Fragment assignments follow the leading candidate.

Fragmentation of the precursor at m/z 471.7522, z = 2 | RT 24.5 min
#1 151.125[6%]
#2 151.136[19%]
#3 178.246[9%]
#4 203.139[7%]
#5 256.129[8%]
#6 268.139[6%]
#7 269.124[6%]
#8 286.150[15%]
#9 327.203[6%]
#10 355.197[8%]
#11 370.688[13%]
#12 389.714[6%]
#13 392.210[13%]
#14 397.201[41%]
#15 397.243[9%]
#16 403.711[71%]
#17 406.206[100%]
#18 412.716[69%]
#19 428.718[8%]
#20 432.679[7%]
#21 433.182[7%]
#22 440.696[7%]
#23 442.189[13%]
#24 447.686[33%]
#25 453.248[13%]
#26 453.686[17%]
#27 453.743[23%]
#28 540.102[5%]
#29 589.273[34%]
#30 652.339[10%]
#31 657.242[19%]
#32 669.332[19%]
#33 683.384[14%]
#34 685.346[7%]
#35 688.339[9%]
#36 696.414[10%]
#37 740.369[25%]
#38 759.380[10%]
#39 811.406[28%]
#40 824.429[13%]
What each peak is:
y2 +AL 203.14
y8 685.35
b7 669.33
b8 +A 740.37
b8²⁺ 370.69
b9 +A 811.41
b9²⁺ 406.21
y9-NH3 824.43
y9-NH3²⁺ 412.72
b9-H2O²⁺ 397.20
Proposed peptide: TRAGPGEAAL (prob. 90%)
Mods: none
Elemental formula: C39H67N13O14
Calculated monoisotopic mass: 941.4930 Da
Matched intensity: 43%
Bonds covered: 4 of 9
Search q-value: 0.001
Protein's organism: Homo sapiens
Stretches of unproven order: T1-R2, A3-E7

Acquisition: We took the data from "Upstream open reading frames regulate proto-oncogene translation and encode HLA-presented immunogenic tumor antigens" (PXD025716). The sample was prepared from Homo sapiens. Conditions of this sample: material: CD34-enriched hematopoietic progenitor cells from mobilized blood; clinical group: benign (no hematological malignancy); extract: HLA class I peptides (W6/32 immunoaffinity); method: nano-LC-MS/MS, Orbitrap Fusion Lumos, CID, positive. Prep note: protease digestion skipped. The fragmentation method was CID.